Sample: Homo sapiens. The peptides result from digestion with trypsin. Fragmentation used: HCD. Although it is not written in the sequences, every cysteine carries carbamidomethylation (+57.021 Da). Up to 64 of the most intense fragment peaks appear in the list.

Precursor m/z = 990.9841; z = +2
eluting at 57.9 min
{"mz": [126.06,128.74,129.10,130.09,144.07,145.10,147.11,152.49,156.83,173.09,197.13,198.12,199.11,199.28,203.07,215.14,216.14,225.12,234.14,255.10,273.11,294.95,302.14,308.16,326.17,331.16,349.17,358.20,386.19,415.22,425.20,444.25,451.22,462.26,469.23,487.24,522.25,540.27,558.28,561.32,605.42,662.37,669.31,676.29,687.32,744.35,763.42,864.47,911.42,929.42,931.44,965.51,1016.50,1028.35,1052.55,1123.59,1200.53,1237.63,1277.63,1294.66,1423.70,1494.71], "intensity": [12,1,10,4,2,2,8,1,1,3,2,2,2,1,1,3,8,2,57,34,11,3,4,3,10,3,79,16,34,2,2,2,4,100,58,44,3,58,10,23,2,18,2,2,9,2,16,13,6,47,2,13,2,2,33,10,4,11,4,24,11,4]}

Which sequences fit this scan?
[Acetyl]-TEITAEGNASTTTTVIDSK (confidence 99%)

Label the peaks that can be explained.
129.10 y1-H2O | 130.09 y1-NH3 | 144.07 b1 | 145.10 int TA-CO | 147.11 y1 | 173.09 int TA | 197.13 int IT-H2O | 203.07 int DS | 215.14 int IT | 216.14 y2-H2O | 234.14 y2 | 255.10 b2-H2O | 273.11 b2 | 302.14 int TAE | 331.16 y3-H2O | 349.17 y3 | 358.20 a3 | 386.19 b3 | 415.22 int EITA | 444.25 y4-H2O | 462.26 y4 | 469.23 b4-H2O | 487.24 b4 | 540.27 b5-H2O | 558.28 b5 | 561.32 y5 | 662.37 y6 | 669.31 b6-H2O | 687.32 b6 | 744.35 b7 | 763.42 y7 | 864.47 y8 | 911.42 b9-H2O | 929.42 b9 | 965.51 y9 | 1052.55 y10 | 1123.59 y11 | 1200.53 b12-H2O | 1237.63 y12 | 1277.63 y13-NH3 | 1294.66 y13 | 1423.70 y14 | 1494.71 y15

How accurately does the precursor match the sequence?
That is an error of +0.1 ppm, since the calculated m/z is 990.9840.

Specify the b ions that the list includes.
b1, b2, b3, b4, b5, b6, b7 and b9.